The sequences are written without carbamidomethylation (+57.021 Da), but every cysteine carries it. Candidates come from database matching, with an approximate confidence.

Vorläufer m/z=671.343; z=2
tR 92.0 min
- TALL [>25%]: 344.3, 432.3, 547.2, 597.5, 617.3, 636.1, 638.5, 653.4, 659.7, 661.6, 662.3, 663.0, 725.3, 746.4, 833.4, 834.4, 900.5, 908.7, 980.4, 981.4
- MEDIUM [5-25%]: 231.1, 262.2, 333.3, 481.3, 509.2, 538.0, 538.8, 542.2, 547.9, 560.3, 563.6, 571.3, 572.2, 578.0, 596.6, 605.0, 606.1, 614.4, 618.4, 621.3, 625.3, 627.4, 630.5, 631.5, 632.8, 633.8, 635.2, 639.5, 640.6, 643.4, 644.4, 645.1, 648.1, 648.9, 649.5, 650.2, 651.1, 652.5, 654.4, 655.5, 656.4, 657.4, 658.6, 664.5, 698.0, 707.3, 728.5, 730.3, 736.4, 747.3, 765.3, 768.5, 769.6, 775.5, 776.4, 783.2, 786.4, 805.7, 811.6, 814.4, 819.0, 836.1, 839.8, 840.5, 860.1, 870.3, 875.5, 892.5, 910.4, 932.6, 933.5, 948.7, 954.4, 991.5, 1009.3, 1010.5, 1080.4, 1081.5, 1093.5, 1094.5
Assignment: FTLFSEGQVASR
Match probability: 0.99
Lower-ranked matches: none
Modifications: none | Matched intensity: 31% | Protein match: ZP domain-containing protein (A0A8W8M1E1) | Organism: Magallana gigas | Precursor neutral mass: 1340.671 Da
Assignments: {"262.2": "y2", "333.3": "y3", "432.3": "y4", "560.3": "y5", "617.3": "y6", "746.4": "y7", "833.4": "y8", "980.4": "y9", "1093.5": "y10", "509.2": "b4", "725.3": "b6", "910.4": "b8", "231.1": "b2-H2O", "344.3": "b3-H2O", "707.3": "b6-H2O", "991.5": "b9-H2O", "618.4": "y6 isotope", "747.3": "y7 isotope", "834.4": "y8 isotope", "981.4": "y9 isotope", "1094.5": "y10 isotope"}

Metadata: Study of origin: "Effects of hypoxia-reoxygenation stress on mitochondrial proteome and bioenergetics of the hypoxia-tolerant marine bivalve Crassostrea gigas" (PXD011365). The sample comes from Magallana gigas. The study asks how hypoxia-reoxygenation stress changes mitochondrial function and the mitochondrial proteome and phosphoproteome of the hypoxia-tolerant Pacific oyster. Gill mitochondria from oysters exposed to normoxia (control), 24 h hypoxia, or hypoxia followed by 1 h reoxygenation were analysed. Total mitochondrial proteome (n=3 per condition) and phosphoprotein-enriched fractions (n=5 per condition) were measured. The sample: material: gill mitochondria; extract: phosphoprotein-enriched mitochondrial proteins. Peptides were generated by digestion with trypsin. Precursors were fragmented using CID. Low-resolution MS/MS; allow 0.5 m/z on fragment masses.